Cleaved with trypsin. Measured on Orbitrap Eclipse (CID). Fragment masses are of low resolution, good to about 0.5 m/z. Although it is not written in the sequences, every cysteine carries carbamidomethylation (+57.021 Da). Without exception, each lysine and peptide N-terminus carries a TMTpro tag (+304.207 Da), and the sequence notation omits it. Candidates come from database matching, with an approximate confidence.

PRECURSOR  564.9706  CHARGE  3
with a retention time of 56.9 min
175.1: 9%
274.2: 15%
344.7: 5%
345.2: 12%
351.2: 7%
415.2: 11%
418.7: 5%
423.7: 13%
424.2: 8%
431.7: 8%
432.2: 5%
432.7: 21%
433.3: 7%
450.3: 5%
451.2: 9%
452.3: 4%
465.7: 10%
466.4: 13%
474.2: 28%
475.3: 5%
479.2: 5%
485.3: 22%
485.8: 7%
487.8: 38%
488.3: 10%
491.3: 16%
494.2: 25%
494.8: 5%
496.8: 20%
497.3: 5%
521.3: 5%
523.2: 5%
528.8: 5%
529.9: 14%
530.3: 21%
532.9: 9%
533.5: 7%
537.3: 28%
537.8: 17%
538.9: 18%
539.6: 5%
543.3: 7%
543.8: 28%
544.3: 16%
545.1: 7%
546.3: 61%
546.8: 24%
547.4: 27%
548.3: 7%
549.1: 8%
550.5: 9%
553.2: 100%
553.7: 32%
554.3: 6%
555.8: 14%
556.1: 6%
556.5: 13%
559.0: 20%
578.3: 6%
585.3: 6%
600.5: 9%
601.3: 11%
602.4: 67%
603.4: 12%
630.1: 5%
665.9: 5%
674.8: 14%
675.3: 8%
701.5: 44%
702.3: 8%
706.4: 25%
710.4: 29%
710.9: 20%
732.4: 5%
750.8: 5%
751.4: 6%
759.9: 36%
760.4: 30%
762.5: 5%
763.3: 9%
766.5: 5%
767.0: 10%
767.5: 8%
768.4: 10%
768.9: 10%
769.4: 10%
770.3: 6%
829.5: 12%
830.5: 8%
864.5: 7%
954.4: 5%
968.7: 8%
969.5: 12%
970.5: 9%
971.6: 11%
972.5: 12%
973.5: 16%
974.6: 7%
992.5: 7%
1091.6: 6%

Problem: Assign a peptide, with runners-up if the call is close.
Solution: WSQGTQVQEAVR - 99%

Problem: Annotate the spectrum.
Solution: 175.1 (y1), 274.2 (y2), 345.2 (y3), 351.2 (y6^2), 415.2 (y7^2), 465.7 (y8^2), 474.2 (y4), 475.3 (y4+i), 487.8 (b6-H2O^2), 491.3 (b1), 494.2 (y9^2), 496.8 (b6^2), 546.3 (b7^2), 578.3 (b2), 602.4 (y5), 603.4 (y5+i), 674.8 (b9^2), 701.5 (y6), 702.3 (y6+i), 706.4 (b3), 710.4 (b10^2), 759.9 (b11^2), 763.3 (b4), 829.5 (y7), 830.5 (y7+i), 864.5 (b5), 992.5 (b6), 1091.6 (b7)

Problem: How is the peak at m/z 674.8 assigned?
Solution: The ion b9^2 accounts for m/z 674.8: the first 9 residues (WSQGTQVQE), charge 2+.

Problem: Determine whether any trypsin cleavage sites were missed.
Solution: No.

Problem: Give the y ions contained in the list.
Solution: y1, y2, y3, y4, y5, y6, y7, y8 and y9.

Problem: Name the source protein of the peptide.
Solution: TraD/TraG TraM recognition site domain-containing protein (KY5_3841, A0A291QAX2), residues 314 to 325.